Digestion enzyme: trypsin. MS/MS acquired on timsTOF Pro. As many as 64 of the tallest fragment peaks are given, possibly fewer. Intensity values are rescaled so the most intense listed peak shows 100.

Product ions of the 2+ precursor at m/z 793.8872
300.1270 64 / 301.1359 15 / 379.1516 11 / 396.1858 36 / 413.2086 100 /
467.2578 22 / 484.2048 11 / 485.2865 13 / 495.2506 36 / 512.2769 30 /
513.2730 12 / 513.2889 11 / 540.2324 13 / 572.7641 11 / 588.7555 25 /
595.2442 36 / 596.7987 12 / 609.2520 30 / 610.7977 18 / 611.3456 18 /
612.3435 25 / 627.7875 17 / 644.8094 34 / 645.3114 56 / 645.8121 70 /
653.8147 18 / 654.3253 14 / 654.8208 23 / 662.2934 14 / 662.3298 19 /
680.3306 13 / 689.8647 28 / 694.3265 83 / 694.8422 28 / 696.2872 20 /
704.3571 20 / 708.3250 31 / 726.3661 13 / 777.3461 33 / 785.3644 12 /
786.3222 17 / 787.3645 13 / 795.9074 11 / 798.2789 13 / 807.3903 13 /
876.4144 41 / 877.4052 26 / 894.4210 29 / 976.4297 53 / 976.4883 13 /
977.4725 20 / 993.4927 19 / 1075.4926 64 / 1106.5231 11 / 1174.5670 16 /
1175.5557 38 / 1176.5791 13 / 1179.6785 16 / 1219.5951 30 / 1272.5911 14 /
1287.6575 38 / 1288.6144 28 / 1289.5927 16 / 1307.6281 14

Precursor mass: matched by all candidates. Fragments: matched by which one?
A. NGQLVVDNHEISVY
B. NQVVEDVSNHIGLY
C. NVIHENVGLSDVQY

Selected: A, NGQLVVDNHEISVY.

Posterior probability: 0.99
Ion assignments: 413.2086 (b4), 645.8121 (b12-NH3++ isotope), 300.1270 (b3), 1075.4926 (y9), 645.3114 (b12-NH3++), 976.4297 (y8), 1287.6575 (y11), 396.1858 (b4-NH3), 495.2506 (b5-NH3), 644.8094 (b12-H2O++), 1219.5951 (b11), 512.2769 (b5), 1288.6144 (b12-H2O), 694.8422 (b13-NH3++), 977.4725 (b9), 611.3456 (b6), 653.8147 (b12++), 1289.5927 (b12-NH3), 1174.5670 (y10), 726.3661 (b7), 785.3644 (p-NH3++), 1106.5231 (b10)